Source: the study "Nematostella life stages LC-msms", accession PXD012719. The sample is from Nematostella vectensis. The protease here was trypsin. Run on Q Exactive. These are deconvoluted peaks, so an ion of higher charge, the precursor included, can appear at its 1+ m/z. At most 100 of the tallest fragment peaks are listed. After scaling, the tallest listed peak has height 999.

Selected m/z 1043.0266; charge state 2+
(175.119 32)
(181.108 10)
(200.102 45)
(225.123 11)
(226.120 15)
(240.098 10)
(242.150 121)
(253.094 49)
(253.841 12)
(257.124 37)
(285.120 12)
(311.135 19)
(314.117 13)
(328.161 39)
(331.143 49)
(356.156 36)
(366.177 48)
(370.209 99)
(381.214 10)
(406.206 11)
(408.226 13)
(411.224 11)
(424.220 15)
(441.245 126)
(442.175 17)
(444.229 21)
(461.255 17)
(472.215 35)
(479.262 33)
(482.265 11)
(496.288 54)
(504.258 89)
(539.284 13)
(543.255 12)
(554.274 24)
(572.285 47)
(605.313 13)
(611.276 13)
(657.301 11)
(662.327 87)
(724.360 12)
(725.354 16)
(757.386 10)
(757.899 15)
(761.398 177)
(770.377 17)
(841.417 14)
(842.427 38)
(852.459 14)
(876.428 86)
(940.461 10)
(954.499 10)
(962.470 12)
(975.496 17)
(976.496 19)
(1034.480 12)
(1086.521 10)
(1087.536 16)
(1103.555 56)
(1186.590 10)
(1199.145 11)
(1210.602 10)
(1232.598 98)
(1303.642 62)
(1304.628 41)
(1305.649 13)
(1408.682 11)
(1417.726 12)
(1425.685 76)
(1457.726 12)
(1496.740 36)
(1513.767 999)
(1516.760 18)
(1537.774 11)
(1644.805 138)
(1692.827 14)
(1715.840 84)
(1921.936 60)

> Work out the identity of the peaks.
y1+: 175.119
int(QA): 200.102
b2-NH3+: 225.123
b2+: 242.150
int(QQ): 257.124
int(QQA): 328.161
int(QAM): 331.143
b3+: 370.209
int(PLAE): 411.224
b4-NH3+: 424.220
b4+: 441.245
y4+: 504.258
int(PLAEQ): 539.284
b5-H2O+: 554.274
b5+: 572.285
y5+: 605.313
y6+: 662.327
y14++: 757.386
y7+: 761.398
y8+: 876.428
y9+: 975.496
y9+ 13C: 976.496
y10-NH3+: 1086.521
y10+: 1103.555
y11+: 1232.598
y12+: 1303.642
y14-NH3+: 1496.740
y14+: 1513.767
y15+: 1644.805
y16+: 1715.840

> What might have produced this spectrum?
  LQQAMPLAEQVDVGTPTMR - 99%

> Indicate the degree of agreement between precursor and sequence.
Computed m/z 1043.0270, giving -0.4 ppm error.

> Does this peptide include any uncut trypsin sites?
Count: 0.

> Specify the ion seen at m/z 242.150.
m/z: 242.150 | Ion: b2+ | Description: the first 2 residues (LQ), charge 1+